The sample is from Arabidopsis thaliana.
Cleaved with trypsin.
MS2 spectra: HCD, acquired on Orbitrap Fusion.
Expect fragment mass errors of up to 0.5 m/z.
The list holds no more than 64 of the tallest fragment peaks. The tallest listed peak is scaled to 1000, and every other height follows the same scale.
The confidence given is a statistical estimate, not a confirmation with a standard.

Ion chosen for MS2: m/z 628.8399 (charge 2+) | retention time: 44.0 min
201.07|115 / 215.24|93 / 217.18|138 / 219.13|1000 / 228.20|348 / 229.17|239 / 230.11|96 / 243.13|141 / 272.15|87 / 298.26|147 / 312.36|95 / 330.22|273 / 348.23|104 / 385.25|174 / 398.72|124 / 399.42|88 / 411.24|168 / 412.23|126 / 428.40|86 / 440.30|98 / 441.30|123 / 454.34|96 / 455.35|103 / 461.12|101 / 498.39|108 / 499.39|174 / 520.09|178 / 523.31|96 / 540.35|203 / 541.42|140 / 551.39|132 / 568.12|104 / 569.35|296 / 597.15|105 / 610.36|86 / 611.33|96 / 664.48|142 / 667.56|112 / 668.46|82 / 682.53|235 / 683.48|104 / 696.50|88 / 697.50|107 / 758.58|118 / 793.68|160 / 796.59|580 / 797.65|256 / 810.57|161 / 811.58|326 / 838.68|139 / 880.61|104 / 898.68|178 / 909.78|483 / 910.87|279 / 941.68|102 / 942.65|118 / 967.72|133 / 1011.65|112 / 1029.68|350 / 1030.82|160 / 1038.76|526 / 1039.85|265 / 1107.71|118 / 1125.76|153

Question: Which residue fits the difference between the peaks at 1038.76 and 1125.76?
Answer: The match is serine (S): gap 87.00, residue mass 87.03.

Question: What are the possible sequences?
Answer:
* VKPSSPAELESL, probability 99%

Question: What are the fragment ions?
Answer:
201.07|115 n/a / 215.24|93 n/a / 217.18|138 n/a / 219.13|1000 y2 / 228.20|348 b2 / 229.17|239 n/a / 230.11|96 n/a / 243.13|141 n/a / 272.15|87 n/a / 298.26|147 n/a / 312.36|95 n/a / 330.22|273 n/a / 348.23|104 y3 / 385.25|174 n/a / 398.72|124 n/a / 399.42|88 n/a / 411.24|168 n/a / 412.23|126 n/a / 428.40|86 n/a / 440.30|98 n/a / 441.30|123 n/a / 454.34|96 n/a / 455.35|103 n/a / 461.12|101 n/a / 498.39|108 n/a / 499.39|174 b5 / 520.09|178 n/a / 523.31|96 n/a / 540.35|203 n/a / 541.42|140 n/a / 551.39|132 n/a / 568.12|104 n/a / 569.35|296 n/a / 597.15|105 n/a / 610.36|86 n/a / 611.33|96 n/a / 664.48|142 n/a / 667.56|112 b7 / 668.46|82 n/a / 682.53|235 n/a / 683.48|104 n/a / 696.50|88 n/a / 697.50|107 n/a / 758.58|118 y7 / 793.68|160 n/a / 796.59|580 b8 / 797.65|256 b8 isotope / 810.57|161 n/a / 811.58|326 n/a / 838.68|139 n/a / 880.61|104 n/a / 898.68|178 n/a / 909.78|483 b9 / 910.87|279 b9 isotope / 941.68|102 n/a / 942.65|118 n/a / 967.72|133 n/a / 1011.65|112 y10-H2O / 1029.68|350 y10 / 1030.82|160 y10 isotope / 1038.76|526 b10 / 1039.85|265 b10 isotope / 1107.71|118 b11-H2O / 1125.76|153 b11